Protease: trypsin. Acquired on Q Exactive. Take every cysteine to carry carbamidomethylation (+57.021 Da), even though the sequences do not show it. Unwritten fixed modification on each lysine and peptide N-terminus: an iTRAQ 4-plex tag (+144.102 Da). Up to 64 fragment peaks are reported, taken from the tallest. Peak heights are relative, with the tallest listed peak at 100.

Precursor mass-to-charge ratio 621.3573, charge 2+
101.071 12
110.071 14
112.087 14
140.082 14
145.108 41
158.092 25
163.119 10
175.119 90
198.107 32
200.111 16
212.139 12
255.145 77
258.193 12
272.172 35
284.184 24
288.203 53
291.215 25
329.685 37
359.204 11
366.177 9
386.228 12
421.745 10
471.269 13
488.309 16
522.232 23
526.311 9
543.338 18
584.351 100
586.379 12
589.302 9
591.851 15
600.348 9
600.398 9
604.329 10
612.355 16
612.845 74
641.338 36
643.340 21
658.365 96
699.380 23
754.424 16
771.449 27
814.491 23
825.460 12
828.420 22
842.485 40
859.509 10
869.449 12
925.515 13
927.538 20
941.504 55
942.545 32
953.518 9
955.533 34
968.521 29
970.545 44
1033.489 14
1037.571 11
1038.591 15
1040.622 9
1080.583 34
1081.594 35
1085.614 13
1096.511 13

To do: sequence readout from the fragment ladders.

A precursor at m/z 621.3573 with charge 2+ means a neutral mass of 1240.700 Da.

y ladder (C-terminus first), start = water + proton (19.018):
y1 175.119: +156.101 = R
y2 272.172: +97.053 = P
y4 471.269: +199.097 = a gap that may be A + Q (this step gives no order)
y5 584.351: +113.082 = L/I
y6 699.380: +115.029 = D
y7 828.420: +129.040 = E
y8 941.504: +113.084 = L/I
Whole peptide (MH+) minus the last y ion: 300.20 = R with the terminal +144.10

For the b series, read from the N-terminus and start from a proton (1.007):
b(n) 543.338: +542.331 = residues left unassigned
b(n) 658.365: +115.027 = D
b(n) 771.449: +113.084 = L/I
b(n) 842.485: +71.036 = A
b(n) 970.545: +128.060 = Q
Last b ion to MH+ minus water: 253.15 = a gap that may be P + R (this step gives no order)

The peptide assignment is RIEDLAQPR, for which the calculated mass is 1240.701 Da. The ladders do not distinguish L from I.

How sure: secure, 99%
Annotation: 175.119 is y1, 272.172 is y2, 471.269 is y4, 584.351 is y5, 699.380 is y6, 828.420 is y7, 941.504 is y8, 543.338 is b3, 658.365 is b4, 329.685 is b4^2, 771.449 is b5, 386.228 is b5^2, 842.485 is b6, 421.745 is b6^2, 970.545 is b7, 158.092 is y1-17, 255.145 is y2-17, 526.311 is b3-17, 641.338 is b4-17, 754.424 is b5-17, 825.460 is b6-17, 953.518 is b7-17, 814.491 is a6, 942.545 is a7, 612.355 is precursor-18^2, 612.845 is precursor-17^2, 101.071 is immonium Q, 112.087 is immonium R-17, 145.108 is cleaved tag